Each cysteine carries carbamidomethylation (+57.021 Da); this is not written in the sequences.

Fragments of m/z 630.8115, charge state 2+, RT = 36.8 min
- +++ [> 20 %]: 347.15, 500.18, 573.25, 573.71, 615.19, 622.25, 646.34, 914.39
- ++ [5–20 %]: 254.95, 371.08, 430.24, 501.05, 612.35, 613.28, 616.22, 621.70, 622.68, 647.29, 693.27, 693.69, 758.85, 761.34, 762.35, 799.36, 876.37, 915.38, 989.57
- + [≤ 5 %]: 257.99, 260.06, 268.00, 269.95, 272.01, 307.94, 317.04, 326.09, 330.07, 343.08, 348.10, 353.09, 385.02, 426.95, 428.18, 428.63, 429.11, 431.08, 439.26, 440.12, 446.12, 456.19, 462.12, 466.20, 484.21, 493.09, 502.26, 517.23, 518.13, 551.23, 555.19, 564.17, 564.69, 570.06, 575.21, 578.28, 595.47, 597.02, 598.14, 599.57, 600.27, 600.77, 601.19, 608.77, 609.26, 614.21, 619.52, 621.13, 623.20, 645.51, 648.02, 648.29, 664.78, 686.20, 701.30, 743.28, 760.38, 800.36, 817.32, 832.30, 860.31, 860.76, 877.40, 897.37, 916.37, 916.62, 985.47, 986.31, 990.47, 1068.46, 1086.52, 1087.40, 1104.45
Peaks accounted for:
347.15	y3
462.12	y4
575.21	y5
646.34	y6
761.34	y7
876.37	y8
989.57	y9
573.25	y10(2+)
500.18	b4
615.19	b5
686.20	b6
799.36	b7
914.39	b8
985.47	b9
1086.52	b10
743.28	y7-18
621.70	precursor-18(2+)
501.05	b4 M+1
616.22	b5 M+1
647.29	y6 M+1
762.35	y7 M+1
800.36	b7 M+1
877.40	y8 M+1
915.38	b8 M+1
986.31	b9 M+1
990.47	y9 M+1
1087.40	b10 M+1
Peptide: DRIDDALN(deam)ATR [high, 99%]
Modified residues: deamidation on N8 | Formula: C50H85N17O21 | Monoisotopic mass: 1259.6106 Da | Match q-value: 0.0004 | Order taken from the database: none

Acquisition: The sample was sourced from Rhizobium cf. leguminosarum. Digestion was done with trypsin. Fragmentation was carried out by CID, with LTQ Orbitrap Elite as the instrument. Expect fragment mass errors of up to 0.5 m/z.